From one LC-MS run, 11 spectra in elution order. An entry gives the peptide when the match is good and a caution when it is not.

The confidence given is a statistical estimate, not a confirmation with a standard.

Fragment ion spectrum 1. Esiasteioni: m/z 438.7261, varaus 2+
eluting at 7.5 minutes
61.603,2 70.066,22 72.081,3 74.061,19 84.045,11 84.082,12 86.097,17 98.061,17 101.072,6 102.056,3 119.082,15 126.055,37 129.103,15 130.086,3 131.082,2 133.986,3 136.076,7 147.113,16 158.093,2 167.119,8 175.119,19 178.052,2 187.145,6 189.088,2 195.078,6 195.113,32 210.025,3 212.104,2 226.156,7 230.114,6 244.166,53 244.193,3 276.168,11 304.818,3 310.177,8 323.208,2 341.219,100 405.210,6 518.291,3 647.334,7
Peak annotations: {"y1": 175.119, "y2": 276.168, "y3": 405.210, "y4": 518.291, "y5": 647.334, "b2": 230.114, "y1-NH3": 158.093, "b2-H2O": 212.104, "a1": 74.061, "Imm-E-H2O": 84.045, "Imm-L/I": 86.097, "Imm-Q": 101.072, "Imm-E": 102.056}
Interpretation: TQEIETR
Chance of being right: 99%
PTMs: none; Molecular formula: C35H61N11O15

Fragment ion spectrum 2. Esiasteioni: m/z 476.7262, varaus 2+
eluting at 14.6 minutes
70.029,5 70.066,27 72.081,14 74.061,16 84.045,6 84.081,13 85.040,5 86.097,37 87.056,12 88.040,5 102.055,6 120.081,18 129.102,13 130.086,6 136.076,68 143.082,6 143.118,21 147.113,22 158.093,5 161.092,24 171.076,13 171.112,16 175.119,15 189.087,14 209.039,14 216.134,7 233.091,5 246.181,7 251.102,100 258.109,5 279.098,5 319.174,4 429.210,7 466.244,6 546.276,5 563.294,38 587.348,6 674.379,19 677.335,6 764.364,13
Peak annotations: {"y1": 175.119, "y3": 319.174, "y4": 466.244, "y5": 563.294, "y6": 677.335, "y7": 764.364, "b2": 189.087, "y1-NH3": 158.093, "y5-NH3": 546.276, "b2-H2O": 171.076, "b3-H2O": 258.109, "a1": 74.061, "a2": 161.092, "Imm-P": 70.066, "Imm-N": 87.056, "Imm-F": 120.081}
Interpretation: TSSNPFSGR
Chance of being right: 99%
PTMs: none; Molecular formula: C39H61N13O15

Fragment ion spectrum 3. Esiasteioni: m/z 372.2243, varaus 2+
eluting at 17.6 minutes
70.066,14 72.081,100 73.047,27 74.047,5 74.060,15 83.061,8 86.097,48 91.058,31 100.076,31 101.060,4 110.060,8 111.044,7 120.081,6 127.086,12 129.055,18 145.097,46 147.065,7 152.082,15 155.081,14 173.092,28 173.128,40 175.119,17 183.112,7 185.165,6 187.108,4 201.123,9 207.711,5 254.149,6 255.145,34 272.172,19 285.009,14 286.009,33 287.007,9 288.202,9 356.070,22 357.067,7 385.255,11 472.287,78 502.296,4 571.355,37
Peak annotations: {"y1": 175.119, "y2": 272.172, "y3": 385.255, "y5": 571.355, "b2": 173.092, "y2-NH3": 255.145, "b2-H2O": 155.081, "a2": 145.097, "internal SV": 187.108, "Imm-P": 70.066, "Imm-V": 72.081, "Imm-T": 74.060, "Imm-L/I": 86.097}
Interpretation: ATSVLPR
Chance of being right: 25%
Other candidates: ATVSLPR (15%)
Two adjacent residues could be the other way round.

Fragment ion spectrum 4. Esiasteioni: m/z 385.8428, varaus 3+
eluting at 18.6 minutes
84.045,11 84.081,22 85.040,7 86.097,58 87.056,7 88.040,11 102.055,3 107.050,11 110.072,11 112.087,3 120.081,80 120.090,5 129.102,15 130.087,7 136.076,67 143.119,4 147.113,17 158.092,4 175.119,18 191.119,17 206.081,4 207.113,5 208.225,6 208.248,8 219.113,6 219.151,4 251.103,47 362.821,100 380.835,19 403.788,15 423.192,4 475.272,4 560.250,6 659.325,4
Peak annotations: none made
Interpretation: unknown

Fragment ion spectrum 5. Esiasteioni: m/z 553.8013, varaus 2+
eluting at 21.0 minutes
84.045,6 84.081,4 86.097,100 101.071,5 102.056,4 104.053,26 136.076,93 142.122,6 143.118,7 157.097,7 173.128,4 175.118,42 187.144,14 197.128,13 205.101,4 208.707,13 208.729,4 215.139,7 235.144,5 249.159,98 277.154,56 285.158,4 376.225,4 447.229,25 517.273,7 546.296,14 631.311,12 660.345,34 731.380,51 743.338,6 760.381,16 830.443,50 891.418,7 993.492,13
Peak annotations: {"y1": 175.118, "y4": 447.229, "y5": 546.296, "y6": 660.345, "y7": 731.380, "y8": 830.443, "y9": 993.492, "b2": 277.154, "b3": 376.225, "a2": 249.159, "internal VG": 157.097, "internal VAN": 285.158, "Imm-L/I": 86.097, "Imm-Y": 136.076}
Interpretation: LYVANVGTNR
Chance of being right: 99%
PTMs: none; Molecular formula: C48H79N15O15

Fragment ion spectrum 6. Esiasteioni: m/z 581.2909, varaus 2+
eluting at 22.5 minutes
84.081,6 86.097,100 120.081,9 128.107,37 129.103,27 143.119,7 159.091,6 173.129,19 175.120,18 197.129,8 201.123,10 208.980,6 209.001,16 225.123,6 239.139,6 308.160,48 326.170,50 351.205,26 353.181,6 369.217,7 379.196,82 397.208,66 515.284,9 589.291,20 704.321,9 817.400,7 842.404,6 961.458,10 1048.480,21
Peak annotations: {"y1": 175.120, "y5": 589.291, "y6": 704.321, "y7": 817.400, "y9": 961.458, "y10": 1048.480, "b2": 201.123, "a2": 173.129, "Imm-L/I": 86.097}
Interpretation: LSGSLDEEVGR
Chance of being right: 99%
PTMs: none; Molecular formula: C47H80N14O20

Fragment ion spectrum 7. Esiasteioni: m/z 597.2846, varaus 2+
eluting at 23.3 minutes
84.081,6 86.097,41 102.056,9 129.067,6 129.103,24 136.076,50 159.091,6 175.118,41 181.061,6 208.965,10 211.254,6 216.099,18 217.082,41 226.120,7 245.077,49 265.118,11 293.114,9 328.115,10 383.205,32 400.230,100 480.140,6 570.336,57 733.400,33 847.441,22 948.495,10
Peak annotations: none made
Interpretation: no reliable match

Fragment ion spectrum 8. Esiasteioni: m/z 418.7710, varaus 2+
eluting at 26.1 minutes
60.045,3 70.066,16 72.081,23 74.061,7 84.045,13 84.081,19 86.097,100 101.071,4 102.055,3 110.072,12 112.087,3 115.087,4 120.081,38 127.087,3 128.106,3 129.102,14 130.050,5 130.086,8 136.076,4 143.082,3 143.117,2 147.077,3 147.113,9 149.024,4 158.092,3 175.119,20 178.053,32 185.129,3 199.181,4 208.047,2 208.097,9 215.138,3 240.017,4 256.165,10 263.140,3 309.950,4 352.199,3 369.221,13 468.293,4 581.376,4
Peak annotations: {"y1": 175.119, "y3": 369.221, "y4": 468.293, "y5": 581.376, "b2": 143.082, "b3": 256.165, "y1-NH3": 158.092, "y3-NH3": 352.199, "a2": 115.087, "internal AL": 185.129, "Imm-P": 70.066, "Imm-V": 72.081, "Imm-L/I": 86.097, "Imm-R-NH3": 112.087}
Interpretation: AALLVPPR
Chance of being right: 99%
PTMs: none; Molecular formula: C39H69N11O9

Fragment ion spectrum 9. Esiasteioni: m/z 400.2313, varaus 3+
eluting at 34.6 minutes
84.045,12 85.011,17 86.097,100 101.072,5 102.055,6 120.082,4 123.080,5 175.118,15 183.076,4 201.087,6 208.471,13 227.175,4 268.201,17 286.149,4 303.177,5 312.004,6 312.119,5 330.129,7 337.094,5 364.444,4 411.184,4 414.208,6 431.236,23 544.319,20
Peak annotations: {"y1": 175.118, "y2": 303.177, "y3": 431.236, "y4": 544.319, "b2": 201.087, "b3": 330.129, "y2-NH3": 286.149, "y3-NH3": 414.208, "b2-H2O": 183.076, "b3-H2O": 312.119, "b4-H2O": 411.184, "a1": 102.055, "internal LL": 227.175, "Imm-E-H2O": 84.045, "Imm-L/I": 86.097, "Imm-Q": 101.072}
Interpretation: EAEVLLLQQR
Chance of being right: 99%
PTMs: none; Molecular formula: C52H91N15O17

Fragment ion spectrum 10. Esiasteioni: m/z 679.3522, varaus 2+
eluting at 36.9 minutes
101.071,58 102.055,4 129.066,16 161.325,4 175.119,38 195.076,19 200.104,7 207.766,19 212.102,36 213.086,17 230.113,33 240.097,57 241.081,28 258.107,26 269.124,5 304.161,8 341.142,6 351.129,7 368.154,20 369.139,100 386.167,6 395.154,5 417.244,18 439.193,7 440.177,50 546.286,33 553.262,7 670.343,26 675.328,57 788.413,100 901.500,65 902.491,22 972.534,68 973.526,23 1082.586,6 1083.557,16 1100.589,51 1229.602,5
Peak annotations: {"y1": 175.119, "y2": 304.161, "y3": 417.244, "y4": 546.286, "y5": 675.328, "y6": 788.413, "y7": 901.500, "y8": 972.534, "y9": 1100.589, "b2": 258.107, "b3": 386.167, "y9-H2O": 1082.586, "y9-NH3": 1083.557, "b2-H2O": 240.097, "b2-NH3": 241.081, "b3-H2O": 368.154, "b3-NH3": 369.139, "b4-H2O": 439.193, "b4-NH3": 440.177, "b5-NH3": 553.262, "a1": 101.071, "a2": 230.113, "prec-H2O++": 670.343, "internal QA": 200.104, "Imm-E": 102.055}
Interpretation: QEQALLEEIER
Chance of being right: 99%
PTMs: none; Molecular formula: C57H96N16O22

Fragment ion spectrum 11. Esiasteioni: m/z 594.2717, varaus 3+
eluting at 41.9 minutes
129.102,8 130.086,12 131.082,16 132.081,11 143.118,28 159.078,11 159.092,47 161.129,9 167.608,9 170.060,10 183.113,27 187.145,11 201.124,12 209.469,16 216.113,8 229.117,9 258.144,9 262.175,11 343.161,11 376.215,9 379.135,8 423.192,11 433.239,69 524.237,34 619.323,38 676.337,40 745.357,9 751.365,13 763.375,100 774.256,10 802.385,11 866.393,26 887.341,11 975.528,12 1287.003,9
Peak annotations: none made
Interpretation: unidentified

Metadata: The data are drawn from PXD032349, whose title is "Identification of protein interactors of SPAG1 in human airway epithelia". Sampled organism(s): Homo sapiens. Proteolysis: trypsin. Instrument: Q Exactive HF; fragmentation: HCD.